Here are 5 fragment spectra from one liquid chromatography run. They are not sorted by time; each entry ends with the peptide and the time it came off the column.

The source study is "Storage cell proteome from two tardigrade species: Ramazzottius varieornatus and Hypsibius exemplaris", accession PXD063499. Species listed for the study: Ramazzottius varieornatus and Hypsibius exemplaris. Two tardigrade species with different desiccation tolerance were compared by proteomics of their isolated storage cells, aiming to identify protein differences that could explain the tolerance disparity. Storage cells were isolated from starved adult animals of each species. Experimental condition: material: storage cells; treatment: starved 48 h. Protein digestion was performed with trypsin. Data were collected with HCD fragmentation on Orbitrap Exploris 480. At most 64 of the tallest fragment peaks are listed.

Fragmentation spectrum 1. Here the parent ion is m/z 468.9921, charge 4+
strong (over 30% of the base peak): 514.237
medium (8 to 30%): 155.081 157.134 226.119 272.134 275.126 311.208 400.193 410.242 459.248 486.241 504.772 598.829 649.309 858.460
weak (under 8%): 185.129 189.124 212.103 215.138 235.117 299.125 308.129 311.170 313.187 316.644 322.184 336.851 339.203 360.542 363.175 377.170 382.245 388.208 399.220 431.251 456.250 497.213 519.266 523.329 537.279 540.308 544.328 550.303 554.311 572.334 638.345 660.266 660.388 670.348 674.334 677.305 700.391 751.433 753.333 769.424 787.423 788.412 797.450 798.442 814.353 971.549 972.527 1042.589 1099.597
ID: RDQNYPGAIAIHHPNVA
ID confidence: 0.99
Fragment ions: y2+ 189.12, y5+ 537.28, y6+ 674.33, y7+ 787.42, y8+ 858.46, y9+ 971.55, y10+ 1042.59, y11+ 1099.60, y11++ 550.30, y12++ 598.83, b2+ 272.13, b3+ 400.19, b4+ 514.24, b5+ 677.31, b4-NH3+ 497.21, b5-NH3+ 660.27, b7-NH3+ 814.35, a4+ 486.24, a5+ 649.31, int. PG 155.08, int. AI-CO 157.13, int. AI 185.13, int. PN 212.10, int. PGA 226.12, int. HP 235.12, int. HH 275.13, int. PNV 311.17, int. GAIA 313.19, int. PGAI 339.20, int. IHH 388.21, int. PGAIA 410.24, int. AIHH 459.25, int. PGAIAI 523.33
RT (min): 48.3

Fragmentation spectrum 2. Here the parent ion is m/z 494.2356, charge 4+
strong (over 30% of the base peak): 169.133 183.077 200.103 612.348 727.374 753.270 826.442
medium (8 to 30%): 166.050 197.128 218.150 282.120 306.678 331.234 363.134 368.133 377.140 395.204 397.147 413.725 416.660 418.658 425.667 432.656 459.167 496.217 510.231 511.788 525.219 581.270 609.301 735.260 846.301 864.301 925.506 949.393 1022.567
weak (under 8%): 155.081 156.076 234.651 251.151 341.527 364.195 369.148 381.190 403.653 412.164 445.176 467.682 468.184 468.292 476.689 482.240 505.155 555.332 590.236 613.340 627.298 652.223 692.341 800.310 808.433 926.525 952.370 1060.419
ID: AQM[Dioxidation]GM[Oxidation]HFTPVVDGSHIAK
ID confidence: 0.85
Fragment ions: y2+ 218.15, y3+ 331.23, y4+ 468.29, y4++ 234.65, y5+ 555.33, y6+ 612.35, y6++ 306.68, y7+ 727.37, y7++ 364.20, y8+ 826.44, y8++ 413.73, y9+ 925.51, y10+ 1022.57, y10++ 511.79, y10+++ 341.53, b2+ 200.10, b3+ 363.13, b8+ 952.37, b8++ 476.69, b9++ 525.22, y8-H2O+ 808.43, b2-NH3+ 183.08, b8-H2O++ 467.68, int. PV-CO 169.13, int. PV 197.13, int. HI 251.15, int. GSH 282.12, int. GSHI 395.20, int. DGSH 397.15, int. M[Dioxidation]GM[Oxidation]H 505.16
RT (min): 44.4

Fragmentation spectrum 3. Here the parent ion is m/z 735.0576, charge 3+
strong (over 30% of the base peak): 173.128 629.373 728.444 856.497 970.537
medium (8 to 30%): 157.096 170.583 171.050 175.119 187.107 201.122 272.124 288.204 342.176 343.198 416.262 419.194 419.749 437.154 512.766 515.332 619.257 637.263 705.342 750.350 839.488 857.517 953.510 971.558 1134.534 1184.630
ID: SLW[Dioxidation]AM[Oxidation]LLGVDVNQVNVQIR
ID confidence: 0.90
Fragment ions: y1+ 175.12, y2+ 288.20, y3+ 416.26, y4+ 515.33, y5+ 629.37, y6+ 728.44, y7+ 856.50, y8+ 970.54, y10+ 1184.63, b2+ 201.12, b3+ 419.19, b5+ 637.26, b6+ 750.35, b10+ 1134.53, y7-NH3+ 839.49, y8-NH3+ 953.51, b5-H2O+ 619.26, a2+ 173.13, int. GV 157.10, int. GVD 272.12, int. VNQ 342.18
RT (min): 118.8

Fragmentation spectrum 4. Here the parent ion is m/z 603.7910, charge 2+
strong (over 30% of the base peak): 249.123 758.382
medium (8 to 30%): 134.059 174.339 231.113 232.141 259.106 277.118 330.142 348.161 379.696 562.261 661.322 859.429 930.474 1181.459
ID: EFATPVNTDGR
ID confidence: 0.99
Fragment ions: y2+ 232.14, y5+ 562.26, y6+ 661.32, y7+ 758.38, y7++ 379.70, y8+ 859.43, y9+ 930.47, b2+ 277.12, b3+ 348.16, b2-H2O+ 259.11, b3-H2O+ 330.14, a2+ 249.12
RT (min): 106.1

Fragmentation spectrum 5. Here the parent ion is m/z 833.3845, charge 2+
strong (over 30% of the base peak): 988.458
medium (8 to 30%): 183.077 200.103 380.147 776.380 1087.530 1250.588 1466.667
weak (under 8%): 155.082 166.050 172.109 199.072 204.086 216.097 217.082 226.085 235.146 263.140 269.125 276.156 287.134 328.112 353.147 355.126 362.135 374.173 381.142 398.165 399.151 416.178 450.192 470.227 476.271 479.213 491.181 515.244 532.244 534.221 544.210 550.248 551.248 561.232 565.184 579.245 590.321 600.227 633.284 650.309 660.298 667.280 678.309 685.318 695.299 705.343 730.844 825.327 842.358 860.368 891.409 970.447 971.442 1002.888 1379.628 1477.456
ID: AQSEYVPDAN[Deamidated]NSLEK
ID confidence: 0.95
Could also be: AQSEYVPDANN[Deamidated]SLEK [0.05]
Positional isomers that this scan does not fully resolve.
Fragment ions for the first candidate: y2+ 276.16, y4+ 476.27, y5+ 590.32, y6+ 705.34, y7+ 776.38, y8+ 891.41, y9+ 988.46, y10+ 1087.53, y11+ 1250.59, y12+ 1379.63, y13+ 1466.67, b2+ 200.10, b3+ 287.13, b4+ 416.18, b5+ 579.25, b6+ 678.31, y9-H2O+ 970.45, y9-NH3+ 971.44, b2-NH3+ 183.08, b3-H2O+ 269.13, b4-H2O+ 398.17, b4-NH3+ 399.15, b5-H2O+ 561.23, b6-H2O+ 660.30, a2+ 172.11, a5+ 551.25, int. SE-H2O 199.07, int. QS 216.10, int. SE 217.08, int. YV-CO 235.15, int. YV 263.14, int. SEY-H2O 362.14, int. SEY 380.15, int. SEYV 479.21, int. PDAN[Deamidated]NS 600.23
RT (min): 58.2